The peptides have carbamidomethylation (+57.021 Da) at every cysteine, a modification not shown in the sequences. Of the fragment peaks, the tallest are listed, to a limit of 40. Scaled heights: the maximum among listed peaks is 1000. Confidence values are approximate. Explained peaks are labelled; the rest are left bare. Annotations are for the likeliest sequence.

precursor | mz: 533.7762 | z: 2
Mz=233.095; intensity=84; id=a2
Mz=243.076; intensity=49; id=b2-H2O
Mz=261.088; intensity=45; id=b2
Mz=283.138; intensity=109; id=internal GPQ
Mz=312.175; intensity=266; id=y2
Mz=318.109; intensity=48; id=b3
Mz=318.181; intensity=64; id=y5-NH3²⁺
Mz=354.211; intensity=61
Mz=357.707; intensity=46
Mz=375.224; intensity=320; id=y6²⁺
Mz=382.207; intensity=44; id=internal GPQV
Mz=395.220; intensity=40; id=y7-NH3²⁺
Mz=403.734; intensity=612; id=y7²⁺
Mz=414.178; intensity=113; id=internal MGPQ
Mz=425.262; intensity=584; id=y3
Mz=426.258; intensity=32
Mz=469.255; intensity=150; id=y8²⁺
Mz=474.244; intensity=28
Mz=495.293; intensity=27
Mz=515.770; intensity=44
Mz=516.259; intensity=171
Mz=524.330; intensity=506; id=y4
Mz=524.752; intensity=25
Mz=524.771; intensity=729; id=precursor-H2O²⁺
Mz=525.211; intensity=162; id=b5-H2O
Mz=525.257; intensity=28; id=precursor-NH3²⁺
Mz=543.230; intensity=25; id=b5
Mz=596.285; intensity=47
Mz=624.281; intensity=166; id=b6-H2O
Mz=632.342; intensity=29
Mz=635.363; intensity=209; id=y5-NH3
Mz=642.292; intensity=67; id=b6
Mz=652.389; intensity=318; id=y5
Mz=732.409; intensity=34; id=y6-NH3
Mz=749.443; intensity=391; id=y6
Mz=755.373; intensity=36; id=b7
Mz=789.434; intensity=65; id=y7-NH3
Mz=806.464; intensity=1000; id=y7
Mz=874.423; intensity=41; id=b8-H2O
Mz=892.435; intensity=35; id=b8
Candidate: EMGPQVIHR (99%)
Modifications: none
Formula: C45H75N15O13S
Calculated mass: 1065.5389 Da
Matched intensity: 93%
Bonds covered: 8 of 8
Measured neutral mass: 1065.538 Da
Stretches of unproven order: none

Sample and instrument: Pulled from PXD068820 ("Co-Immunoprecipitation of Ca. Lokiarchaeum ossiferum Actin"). Sample source (organism): Candidatus Lokiarchaeum ossiferum. The proteins underwent trypsin digestion. Spectra from timsTOF HT.